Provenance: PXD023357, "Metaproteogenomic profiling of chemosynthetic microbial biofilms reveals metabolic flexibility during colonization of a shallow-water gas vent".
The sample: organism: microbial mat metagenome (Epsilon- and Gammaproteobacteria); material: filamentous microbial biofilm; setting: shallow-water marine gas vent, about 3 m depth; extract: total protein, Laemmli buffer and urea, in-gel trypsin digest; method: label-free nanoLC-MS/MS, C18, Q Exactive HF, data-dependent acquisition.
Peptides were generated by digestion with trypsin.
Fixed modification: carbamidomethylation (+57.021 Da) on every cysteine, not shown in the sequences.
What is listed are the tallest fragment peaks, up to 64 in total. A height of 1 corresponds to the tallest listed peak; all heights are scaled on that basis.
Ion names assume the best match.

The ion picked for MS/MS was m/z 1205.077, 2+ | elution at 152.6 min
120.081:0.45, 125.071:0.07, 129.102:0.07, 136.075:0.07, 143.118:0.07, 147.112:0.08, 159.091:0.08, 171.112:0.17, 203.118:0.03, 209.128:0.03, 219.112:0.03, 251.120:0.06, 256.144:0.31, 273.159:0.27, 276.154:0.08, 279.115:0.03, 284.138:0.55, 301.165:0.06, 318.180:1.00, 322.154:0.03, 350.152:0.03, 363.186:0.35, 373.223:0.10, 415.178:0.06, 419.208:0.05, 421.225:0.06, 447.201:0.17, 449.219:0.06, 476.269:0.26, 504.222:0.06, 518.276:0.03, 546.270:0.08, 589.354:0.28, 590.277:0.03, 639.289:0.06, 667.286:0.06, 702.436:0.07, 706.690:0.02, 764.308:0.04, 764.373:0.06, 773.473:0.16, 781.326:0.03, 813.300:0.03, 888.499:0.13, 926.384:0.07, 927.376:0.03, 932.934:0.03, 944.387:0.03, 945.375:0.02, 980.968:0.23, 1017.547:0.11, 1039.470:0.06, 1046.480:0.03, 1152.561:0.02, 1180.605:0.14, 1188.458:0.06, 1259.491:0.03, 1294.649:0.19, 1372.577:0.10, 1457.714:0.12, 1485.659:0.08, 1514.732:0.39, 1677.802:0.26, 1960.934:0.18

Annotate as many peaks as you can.
| m/z | ion |
|---|---|
| 147.112 | y1 +K |
| 276.154 | y2 +E |
| 363.186 | y3 +S |
| 476.269 | y4 +I |
| 589.354 | y5 +I |
| 702.436 | y6 +I |
| 773.473 | y7 +A |
| 888.499 | y8 +D |
| 1017.547 | y9 +E |
| 1180.605 | y10 +Y |
| 1294.649 | y11 +N |
| 1457.714 | y12 +Y |
| 1514.732 | y13 +G |
| 1677.802 | y14 +Y |
| 1960.934 | y16 +PW |
| 980.968 | y16^2 |
| 1046.480 | y17^2 +M |
| 171.112 | b2 +VA |
| 318.180 | b3 +F |
| 449.219 | b4 +M |
| 546.270 | b5 +P |
| 129.102 | y1-H2O |
| 143.118 | a2 |
| 421.225 | a4 |
| 518.276 | a5 |
| 219.112 | internal-AF |
| 251.120 | internal-FM-CO |
| 256.144 | internal-PW-CO |
| 279.115 | internal-FM |
| 284.138 | internal-PW |
| 322.154 | internal-WY-CO |
| 350.152 | internal-WY |
| 415.178 | internal-MPW |
| 447.201 | internal-PWY |
| 504.222 | internal-PWYG |
| 667.286 | internal-PWYGY |
| 781.326 | internal-PWYGYN |
| 120.081 | imm F |
| 136.075 | imm Y |
| 159.091 | imm W |

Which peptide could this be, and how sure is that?
VAFMPWYGYNYEDAIIISEK
Confidence in the match: firm